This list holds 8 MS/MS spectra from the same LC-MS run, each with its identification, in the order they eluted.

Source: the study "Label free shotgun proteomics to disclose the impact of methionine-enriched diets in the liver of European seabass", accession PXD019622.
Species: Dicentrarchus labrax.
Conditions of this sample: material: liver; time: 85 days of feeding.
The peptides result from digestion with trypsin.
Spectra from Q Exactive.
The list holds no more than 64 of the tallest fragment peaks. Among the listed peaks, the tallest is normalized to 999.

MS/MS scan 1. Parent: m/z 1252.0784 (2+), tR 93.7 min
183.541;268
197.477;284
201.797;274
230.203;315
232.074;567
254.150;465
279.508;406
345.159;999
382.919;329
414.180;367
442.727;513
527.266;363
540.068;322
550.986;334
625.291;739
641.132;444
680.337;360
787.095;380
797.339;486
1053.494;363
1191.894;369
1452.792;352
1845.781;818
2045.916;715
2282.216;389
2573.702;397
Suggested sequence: AC[+57.0215]LISLGYDVENDKQGDSEFSR (90%)
PTMs: carbamidomethylation on C2; Neutral mass: 2502.142 Da
Fragment annotation:
183.541;268 "?"
197.477;284 "?"
201.797;274 "?"
230.203;315 "?"
232.074;567 "b2"
254.150;465 "?"
279.508;406 "?"
345.159;999 "b3"
382.919;329 "?"
414.180;367 "?"
442.727;513 "?"
527.266;363 "b5-H2O"
540.068;322 "?"
550.986;334 "?"
625.291;739 "y5"
641.132;444 "?"
680.337;360 "?"
787.095;380 "?"
797.339;486 "y7"
1053.494;363 "y9"
1191.894;369 "?"
1452.792;352 "?"
1845.781;818 "y16"
2045.916;715 "y18"
2282.216;389 "?"
2573.702;397 "?"

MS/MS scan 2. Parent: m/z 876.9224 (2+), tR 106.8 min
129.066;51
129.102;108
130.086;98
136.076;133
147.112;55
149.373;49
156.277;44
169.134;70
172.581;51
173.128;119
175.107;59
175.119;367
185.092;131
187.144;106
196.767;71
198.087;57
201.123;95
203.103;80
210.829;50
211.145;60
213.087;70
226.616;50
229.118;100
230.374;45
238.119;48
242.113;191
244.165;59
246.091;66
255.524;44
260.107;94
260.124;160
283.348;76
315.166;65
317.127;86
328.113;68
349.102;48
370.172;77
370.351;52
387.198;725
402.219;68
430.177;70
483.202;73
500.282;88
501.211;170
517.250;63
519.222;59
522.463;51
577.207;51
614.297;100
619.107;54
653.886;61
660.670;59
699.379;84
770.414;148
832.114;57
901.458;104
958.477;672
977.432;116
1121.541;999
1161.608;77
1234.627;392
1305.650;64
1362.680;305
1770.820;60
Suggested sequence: TTGMGAIYGMAQAIPDR (99%)
PTMs: none; Neutral mass: 1751.830 Da
Fragment annotation:
129.066;51 "GA internal"
129.102;108 "?"
130.086;98 "?"
136.076;133 "Y immonium"
147.112;55 "?"
149.373;49 "?"
156.277;44 "?"
169.134;70 "?"
172.581;51 "?"
173.128;119 "?"
175.107;59 "a2"
175.119;367 "y1"
185.092;131 "b2-H2O"
187.144;106 "?"
196.767;71 "?"
198.087;57 "?"
201.123;95 "?"
203.103;80 "b2"
210.829;50 "?"
211.145;60 "IP internal"
213.087;70 "PD internal"
226.616;50 "?"
229.118;100 "?"
230.374;45 "?"
238.119;48 "?"
242.113;191 "b3-H2O"
244.165;59 "?"
246.091;66 "GMG internal"
255.524;44 "?"
260.107;94 "MGA internal"
260.124;160 "b3"
283.348;76 "?"
315.166;65 "?"
317.127;86 "GMGA internal"
328.113;68 "?"
349.102;48 "?"
370.172;77 "y3-NH3"
370.351;52 "?"
387.198;725 "y3"
402.219;68 "?"
430.177;70 "b5-H2O"
483.202;73 "?"
500.282;88 "y4"
501.211;170 "b6-H2O"
517.250;63 "?"
519.222;59 "b6"
522.463;51 "?"
577.207;51 "?"
614.297;100 "b7-H2O"
619.107;54 "?"
653.886;61 "?"
660.670;59 "?"
699.379;84 "y6"
770.414;148 "y7"
832.114;57 "?"
901.458;104 "y8"
958.477;672 "y9"
977.432;116 "?"
1121.541;999 "y10"
1161.608;77 "?"
1234.627;392 "y11"
1305.650;64 "y12"
1362.680;305 "y13"
1770.820;60 "?"

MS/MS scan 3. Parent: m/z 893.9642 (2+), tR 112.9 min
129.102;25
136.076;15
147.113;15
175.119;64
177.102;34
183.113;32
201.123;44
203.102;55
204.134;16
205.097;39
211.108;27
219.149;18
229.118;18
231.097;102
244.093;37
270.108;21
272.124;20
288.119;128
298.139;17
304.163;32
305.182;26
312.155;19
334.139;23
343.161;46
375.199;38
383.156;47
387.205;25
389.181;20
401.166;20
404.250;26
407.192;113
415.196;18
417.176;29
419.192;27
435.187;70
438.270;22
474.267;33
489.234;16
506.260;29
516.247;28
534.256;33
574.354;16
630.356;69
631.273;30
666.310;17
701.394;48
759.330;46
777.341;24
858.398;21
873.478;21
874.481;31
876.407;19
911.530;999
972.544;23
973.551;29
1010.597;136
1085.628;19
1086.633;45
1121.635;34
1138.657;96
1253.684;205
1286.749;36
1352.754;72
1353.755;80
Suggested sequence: TEGFVDQVPLAGVVAER (90%)
PTMs: none; Neutral mass: 1785.914 Da
Fragment annotation:
129.102;25 "?"
136.076;15 "?"
147.113;15 "?"
175.119;64 "y1"
177.102;34 "GF-CO internal"
183.113;32 "?"
201.123;44 "?"
203.102;55 "a2"
204.134;16 "?"
205.097;39 "GF internal"
211.108;27 "?"
219.149;18 "?"
229.118;18 "?"
231.097;102 "b2"
244.093;37 "DQ internal"
270.108;21 "b3-H2O"
272.124;20 "?"
288.119;128 "b3"
298.139;17 "?"
304.163;32 "y2"
305.182;26 "?"
312.155;19 "?"
334.139;23 "EGF internal"
343.161;46 "VDQ internal"
375.199;38 "y3"
383.156;47 "?"
387.205;25 "?"
389.181;20 "?"
401.166;20 "?"
404.250;26 "?"
407.192;113 "a4"
415.196;18 "?"
417.176;29 "b4-H2O"
419.192;27 "GFVD internal"
435.187;70 "b4"
438.270;22 "QVPL internal"
474.267;33 "y4"
489.234;16 "?"
506.260;29 "a5"
516.247;28 "b5-H2O"
534.256;33 "b5"
574.354;16 "?"
630.356;69 "y6"
631.273;30 "b6-H2O"
666.310;17 "?"
701.394;48 "y7"
759.330;46 "b7-H2O"
777.341;24 "b7"
858.398;21 "b8-H2O"
873.478;21 "?"
874.481;31 "?"
876.407;19 "b8"
911.530;999 "y9"
972.544;23 "?"
973.551;29 "?"
1010.597;136 "y10"
1085.628;19 "?"
1086.633;45 "?"
1121.635;34 "y11-NH3"
1138.657;96 "y11"
1253.684;205 "y12"
1286.749;36 "?"
1352.754;72 "y13"
1353.755;80 "y13 13C"
Probably co-isolated: EVGDVSILVNNAGIVTGK/2 at m/z 892.99, with y1 at 147.113, y2 at 204.134, b2 at 229.118, y3 at 305.182, b4 at 401.166, y4 at 404.250, y6 at 574.354, y9 at 873.478, y10 at 972.544, y11 at 1085.628

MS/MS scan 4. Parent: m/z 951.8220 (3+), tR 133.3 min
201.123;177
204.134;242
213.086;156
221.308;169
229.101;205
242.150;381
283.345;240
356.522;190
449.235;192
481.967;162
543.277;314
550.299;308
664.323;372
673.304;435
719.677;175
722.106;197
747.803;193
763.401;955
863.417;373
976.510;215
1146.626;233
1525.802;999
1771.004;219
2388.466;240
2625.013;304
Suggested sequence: IQETALPMMLAEPPQNLIAQSQSGTGK (90%)
PTMs: none; Neutral mass: 2852.444 Da
Fragment annotation:
201.123;177 "?"
204.134;242 "y2"
213.086;156 "?"
221.308;169 "?"
229.101;205 "PM internal"
242.150;381 "b2"
283.345;240 "?"
356.522;190 "?"
449.235;192 "y5"
481.967;162 "?"
543.277;314 "b5"
550.299;308 "PPQNL internal"
664.323;372 "y7"
673.304;435 "PMMLAE internal"
719.677;175 "?"
722.106;197 "?"
747.803;193 "?"
763.401;955 "y15(2+)"
863.417;373 "y9"
976.510;215 "y10"
1146.626;233 "?"
1525.802;999 "y15"
1771.004;219 "?"
2388.466;240 "?"
2625.013;304 "?"

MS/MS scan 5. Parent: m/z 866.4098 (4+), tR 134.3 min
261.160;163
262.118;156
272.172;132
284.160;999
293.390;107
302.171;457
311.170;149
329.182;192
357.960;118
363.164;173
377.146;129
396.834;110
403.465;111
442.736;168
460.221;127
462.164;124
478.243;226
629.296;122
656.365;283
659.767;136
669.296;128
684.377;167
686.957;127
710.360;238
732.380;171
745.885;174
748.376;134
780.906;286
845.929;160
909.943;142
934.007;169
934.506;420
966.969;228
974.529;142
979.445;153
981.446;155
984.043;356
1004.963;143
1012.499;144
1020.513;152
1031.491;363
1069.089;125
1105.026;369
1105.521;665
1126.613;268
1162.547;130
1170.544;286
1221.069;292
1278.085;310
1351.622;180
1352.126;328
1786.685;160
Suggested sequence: STLMNTLFNTMFENEEASHYQNGVYLRPR (90%)
PTMs: none; Neutral mass: 3461.610 Da
Fragment annotation:
261.160;163 "LF internal"
262.118;156 "FN internal"
272.172;132 "y2"
284.160;999 "b3-H2O"
293.390;107 "?"
302.171;457 "b3"
311.170;149 "NTL-H2O internal"
329.182;192 "NTL internal"
357.960;118 "?"
363.164;173 "FNT internal"
377.146;129 "?"
396.834;110 "?"
403.465;111 "?"
442.736;168 "?"
460.221;127 "TLMN internal"
462.164;124 "?"
478.243;226 "?"
629.296;122 "?"
656.365;283 "?"
659.767;136 "?"
669.296;128 "?"
684.377;167 "?"
686.957;127 "?"
710.360;238 "?"
732.380;171 "?"
745.885;174 "?"
748.376;134 "?"
780.906;286 "y13(2+)"
845.929;160 "?"
909.943;142 "y15(2+)"
934.007;169 "?"
934.506;420 "?"
966.969;228 "y16(2+)"
974.529;142 "?"
979.445;153 "?"
981.446;155 "?"
984.043;356 "?"
1004.963;143 "?"
1012.499;144 "?"
1020.513;152 "?"
1031.491;363 "y17(2+)"
1069.089;125 "?"
1105.026;369 "y18(2+)"
1105.521;665 "y18(2+) 13C"
1126.613;268 "?"
1162.547;130 "?"
1170.544;286 "y19(2+)"
1221.069;292 "y20(2+)"
1278.085;310 "y21(2+)"
1351.622;180 "y22(2+)"
1352.126;328 "y22(2+) 13C"
1786.685;160 "?"

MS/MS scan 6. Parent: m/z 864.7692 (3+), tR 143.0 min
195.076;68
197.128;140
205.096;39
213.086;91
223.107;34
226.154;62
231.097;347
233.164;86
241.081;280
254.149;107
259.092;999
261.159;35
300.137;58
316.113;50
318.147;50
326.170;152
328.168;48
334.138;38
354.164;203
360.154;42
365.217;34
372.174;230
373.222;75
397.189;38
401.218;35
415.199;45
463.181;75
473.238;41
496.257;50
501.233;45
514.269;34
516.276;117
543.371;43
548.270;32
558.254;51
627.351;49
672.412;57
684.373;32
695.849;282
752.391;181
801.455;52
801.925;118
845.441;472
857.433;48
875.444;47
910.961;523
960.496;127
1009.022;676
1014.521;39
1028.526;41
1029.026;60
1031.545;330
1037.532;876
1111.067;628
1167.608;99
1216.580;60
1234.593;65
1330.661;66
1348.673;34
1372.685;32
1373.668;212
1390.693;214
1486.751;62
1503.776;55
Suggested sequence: EEIFGPVMSVLPFDTEEEVIRR (99%)
PTMs: none; Neutral mass: 2591.286 Da
Fragment annotation:
195.076;68 "?"
197.128;140 "PV internal"
205.096;39 "FG internal"
213.086;91 "?"
223.107;34 "?"
226.154;62 "?"
231.097;347 "a2"
233.164;86 "IF-CO internal"
241.081;280 "b2-H2O"
254.149;107 "GPV internal"
259.092;999 "b2"
261.159;35 "IF internal"
300.137;58 "VMS-H2O internal"
316.113;50 "?"
318.147;50 "VMS internal"
326.170;152 "?"
328.168;48 "PVM internal"
334.138;38 "?"
354.164;203 "b3-H2O"
360.154;42 "PFD internal"
365.217;34 "?"
372.174;230 "b3"
373.222;75 "?"
397.189;38 "?"
401.218;35 "FGPV internal"
415.199;45 "PVMS internal"
463.181;75 "?"
473.238;41 "LPFD internal"
496.257;50 "?"
501.233;45 "b4-H2O"
514.269;34 "PVMSV internal"
516.276;117 "y8(2+)"
543.371;43 "y4"
548.270;32 "?"
558.254;51 "b5-H2O"
627.351;49 "PVMSVL internal"
672.412;57 "y5"
684.373;32 "?"
695.849;282 "y11(2+)"
752.391;181 "y12(2+)"
801.455;52 "y6"
801.925;118 "y13(2+)"
845.441;472 "y14(2+)"
857.433;48 "?"
875.444;47 "?"
910.961;523 "y15(2+)"
960.496;127 "y16(2+)"
1009.022;676 "y17(2+)"
1014.521;39 "y8-NH3"
1028.526;41 "y18-H2O(2+)"
1029.026;60 "y18-NH3(2+)"
1031.545;330 "y8"
1037.532;876 "y18(2+)"
1111.067;628 "y19(2+)"
1167.608;99 "y20(2+)"
1216.580;60 "?"
1234.593;65 "?"
1330.661;66 "?"
1348.673;34 "?"
1372.685;32 "y11-H2O"
1373.668;212 "y11-NH3"
1390.693;214 "y11"
1486.751;62 "y12-NH3"
1503.776;55 "y12"

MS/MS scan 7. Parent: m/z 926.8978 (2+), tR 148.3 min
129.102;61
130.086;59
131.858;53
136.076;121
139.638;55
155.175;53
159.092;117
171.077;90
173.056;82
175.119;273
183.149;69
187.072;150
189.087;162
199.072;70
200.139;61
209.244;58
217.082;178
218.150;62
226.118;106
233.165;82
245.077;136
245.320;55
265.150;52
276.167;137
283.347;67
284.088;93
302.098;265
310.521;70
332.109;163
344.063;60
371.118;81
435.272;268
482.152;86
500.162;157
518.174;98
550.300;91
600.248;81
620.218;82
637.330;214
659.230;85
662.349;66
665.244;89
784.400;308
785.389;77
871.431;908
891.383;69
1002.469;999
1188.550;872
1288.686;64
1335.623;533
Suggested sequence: SEDGEFWMSFSDFLR (99%)
PTMs: none; Neutral mass: 1851.781 Da
Fragment annotation:
129.102;61 "?"
130.086;59 "?"
131.858;53 "?"
136.076;121 "?"
139.638;55 "?"
155.175;53 "?"
159.092;117 "W immonium"
171.077;90 "?"
173.056;82 "DG internal"
175.119;273 "y1"
183.149;69 "?"
187.072;150 "GE internal"
189.087;162 "a2"
199.072;70 "b2-H2O"
200.139;61 "?"
209.244;58 "?"
217.082;178 "b2"
218.150;62 "?"
226.118;106 "?"
233.165;82 "?"
245.077;136 "ED internal"
245.320;55 "?"
265.150;52 "?"
276.167;137 "?"
283.347;67 "?"
284.088;93 "EDG-H2O internal"
302.098;265 "EDG internal"
310.521;70 "?"
332.109;163 "b3"
344.063;60 "?"
371.118;81 "b4-H2O"
435.272;268 "y3"
482.152;86 "?"
500.162;157 "b5-H2O"
518.174;98 "b5"
550.300;91 "y4"
600.248;81 "?"
620.218;82 "?"
637.330;214 "y5"
659.230;85 "?"
662.349;66 "?"
665.244;89 "b6"
784.400;308 "y6"
785.389;77 "?"
871.431;908 "y7"
891.383;69 "?"
1002.469;999 "y8"
1188.550;872 "y9"
1288.686;64 "?"
1335.623;533 "y10"

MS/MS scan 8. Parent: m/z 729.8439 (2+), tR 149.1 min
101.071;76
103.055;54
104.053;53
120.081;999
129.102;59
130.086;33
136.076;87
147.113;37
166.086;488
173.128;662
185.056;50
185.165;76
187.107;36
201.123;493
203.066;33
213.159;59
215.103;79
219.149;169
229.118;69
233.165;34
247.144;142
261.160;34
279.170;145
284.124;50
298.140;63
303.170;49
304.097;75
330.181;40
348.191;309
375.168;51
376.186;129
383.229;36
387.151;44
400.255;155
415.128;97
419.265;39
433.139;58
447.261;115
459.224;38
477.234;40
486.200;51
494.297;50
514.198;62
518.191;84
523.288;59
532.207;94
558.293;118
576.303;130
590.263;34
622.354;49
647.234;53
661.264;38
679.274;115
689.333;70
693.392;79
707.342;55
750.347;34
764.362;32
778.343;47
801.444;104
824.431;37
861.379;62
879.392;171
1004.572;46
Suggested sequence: TVFVEMGDVDSLF (99%)
PTMs: none; Neutral mass: 1457.673 Da
Fragment annotation:
101.071;76 "?"
103.055;54 "?"
104.053;53 "M immonium"
120.081;999 "F immonium"
129.102;59 "?"
130.086;33 "?"
136.076;87 "?"
147.113;37 "?"
166.086;488 "y1"
173.128;662 "a2"
185.056;50 "DS-H2O internal"
185.165;76 "?"
187.107;36 "DV-CO internal"
201.123;493 "b2"
203.066;33 "DS internal"
213.159;59 "?"
215.103;79 "DV internal"
219.149;169 "VF-CO internal"
229.118;69 "VE internal"
233.165;34 "?"
247.144;142 "VF internal"
261.160;34 "y2-H2O"
279.170;145 "y2"
284.124;50 "?"
298.140;63 "?"
303.170;49 "?"
304.097;75 "MGD internal"
330.181;40 "b3-H2O"
348.191;309 "b3"
375.168;51 "?"
376.186;129 "FVE internal"
383.229;36 "?"
387.151;44 "GDVD internal"
400.255;155 "?"
415.128;97 "?"
419.265;39 "a4"
433.139;58 "EMGD internal"
447.261;115 "b4"
459.224;38 "?"
477.234;40 "?"
486.200;51 "?"
494.297;50 "?"
514.198;62 "?"
518.191;84 "?"
523.288;59 "?"
532.207;94 "?"
558.293;118 "b5-H2O"
576.303;130 "b5"
590.263;34 "?"
622.354;49 "?"
647.234;53 "?"
661.264;38 "?"
679.274;115 "?"
689.333;70 "b6-H2O"
693.392;79 "?"
707.342;55 "b6"
750.347;34 "?"
764.362;32 "b7"
778.343;47 "?"
801.444;104 "?"
824.431;37 "?"
861.379;62 "b8-H2O"
879.392;171 "b8"
1004.572;46 "?"